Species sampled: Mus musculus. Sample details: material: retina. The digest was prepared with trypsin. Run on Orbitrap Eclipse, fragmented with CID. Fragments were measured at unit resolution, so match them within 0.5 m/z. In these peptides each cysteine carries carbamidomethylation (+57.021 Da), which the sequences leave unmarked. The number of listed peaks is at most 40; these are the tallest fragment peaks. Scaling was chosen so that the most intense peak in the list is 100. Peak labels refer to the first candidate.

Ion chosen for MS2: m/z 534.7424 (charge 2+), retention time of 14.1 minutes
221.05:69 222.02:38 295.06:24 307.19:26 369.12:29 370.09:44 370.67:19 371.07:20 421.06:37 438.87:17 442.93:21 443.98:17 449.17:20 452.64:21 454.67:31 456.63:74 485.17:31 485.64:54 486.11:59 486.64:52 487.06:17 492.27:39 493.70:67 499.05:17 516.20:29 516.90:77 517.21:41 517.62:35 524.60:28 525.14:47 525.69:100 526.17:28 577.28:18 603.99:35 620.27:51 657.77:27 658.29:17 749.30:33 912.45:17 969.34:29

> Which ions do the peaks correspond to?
{"y2": 307.19, "y3": 421.06, "b4": 449.17, "y7^2": 456.63, "y8^2": 485.17, "y4": 492.27, "p-H2O^2": 525.69, "b5": 577.28, "y5": 620.27, "y6": 749.30, "y7": 912.45, "y8": 969.34}

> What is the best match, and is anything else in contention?
  VGYEQANCK - 99%

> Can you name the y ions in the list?
y2, y3, y4, y5, y6, y7 and y8.

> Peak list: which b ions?
b4 and b5.